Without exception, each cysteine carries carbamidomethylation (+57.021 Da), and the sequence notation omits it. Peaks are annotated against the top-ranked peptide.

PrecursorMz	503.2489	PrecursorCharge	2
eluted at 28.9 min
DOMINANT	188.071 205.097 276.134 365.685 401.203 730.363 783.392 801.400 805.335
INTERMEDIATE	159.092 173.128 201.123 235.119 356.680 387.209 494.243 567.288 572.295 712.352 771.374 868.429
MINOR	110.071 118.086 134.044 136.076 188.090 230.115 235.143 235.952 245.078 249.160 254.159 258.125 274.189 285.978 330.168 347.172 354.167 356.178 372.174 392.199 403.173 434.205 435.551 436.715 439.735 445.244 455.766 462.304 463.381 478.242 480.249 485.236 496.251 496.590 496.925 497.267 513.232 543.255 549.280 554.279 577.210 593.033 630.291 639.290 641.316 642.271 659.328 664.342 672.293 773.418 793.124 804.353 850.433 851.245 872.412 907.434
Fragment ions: 205.097 is y1 +W; 276.134 is y2 +A; 347.172 is y3 +A; 434.205 is y4 +S; 771.374 is y7 +HSL; 868.429 is y8 +P; 235.119 is b2 +HP; 372.174 is b3 +H; 572.295 is b5 +SL; 659.328 is b6 +S; 330.168 is b6 2+; 730.363 is b7 +A; 365.685 is b7 2+; 801.400 is b8 +A; 401.203 is b8 2+; 258.125 is y2-H2O; 850.433 is y8-H2O; 354.167 is b3-H2O; 554.279 is b5-H2O; 641.316 is b6-H2O; 712.352 is b7-H2O; 356.680 is b7-H2O 2+; 783.392 is b8-H2O; 392.199 is b8-H2O 2+; 494.243 is parent-H2O 2+; 173.128 is SL-CO internal; 201.123 is SL internal; 230.115 is SAA internal; 110.071 is imm(H); 159.092 is imm(W)
Best hit: HPHSLSAAW
Conf.: 0.99
Modified residues: none; Elemental formula: C46H64N14O12; Matched intensity: 72%; Bonds covered: 7 of 8; Precursor neutral mass: 1004.483 Da; Residues whose order the peaks leave open: S4-L5

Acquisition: Recorded for this sample: run type: standard. Fragmentation was carried out by HCD. The sample consists of synthetic peptides.